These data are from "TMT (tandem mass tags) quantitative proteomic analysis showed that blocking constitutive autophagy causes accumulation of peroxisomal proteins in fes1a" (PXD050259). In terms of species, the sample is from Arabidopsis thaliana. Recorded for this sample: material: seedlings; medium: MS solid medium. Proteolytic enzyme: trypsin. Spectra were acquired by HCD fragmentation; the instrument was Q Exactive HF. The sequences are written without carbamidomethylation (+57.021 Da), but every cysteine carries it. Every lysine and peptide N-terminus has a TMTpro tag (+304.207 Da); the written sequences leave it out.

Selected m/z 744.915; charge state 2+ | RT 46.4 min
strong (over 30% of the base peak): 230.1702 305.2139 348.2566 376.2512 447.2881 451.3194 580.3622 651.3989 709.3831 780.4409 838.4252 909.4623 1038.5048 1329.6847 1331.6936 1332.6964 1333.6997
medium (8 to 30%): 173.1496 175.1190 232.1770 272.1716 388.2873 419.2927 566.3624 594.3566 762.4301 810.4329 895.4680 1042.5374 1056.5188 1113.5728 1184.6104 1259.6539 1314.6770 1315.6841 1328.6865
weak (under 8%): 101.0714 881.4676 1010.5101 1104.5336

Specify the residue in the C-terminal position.
Residue: lysine (K).

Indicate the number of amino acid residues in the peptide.
Length: 8 residues.

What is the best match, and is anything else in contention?
AAFDEAEK, probability 99%

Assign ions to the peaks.
451.3194 = y1 +K; 580.3622 = y2 +E; 651.3989 = y3 +A; 780.4409 = y4 +E; 895.4680 = y5 +D; 1042.5374 = y6 +F; 1113.5728 = y7 +A; 376.2512 = b1 +A; 447.2881 = b2 +A; 594.3566 = b3 +F; 709.3831 = b4 +D; 838.4252 = b5 +E; 909.4623 = b6 +A; 1038.5048 = b7 +E; 762.4301 = y4-H2O; 348.2566 = a1; 419.2927 = a2; 566.3624 = a3; 810.4329 = a5; 881.4676 = a6; 1010.5101 = a7; 305.2139 = cleaved tag

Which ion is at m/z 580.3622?
The peak at m/z 580.3622 is the ion y2, which here means the last 2 residues (EK), charge 1+.

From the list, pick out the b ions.
b1, b2, b3, b4, b5, b6 and b7.

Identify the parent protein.
Calreticulin-1 (CRT1, O04151), residues 360 to 367; it is shared, with other genes numbering 10.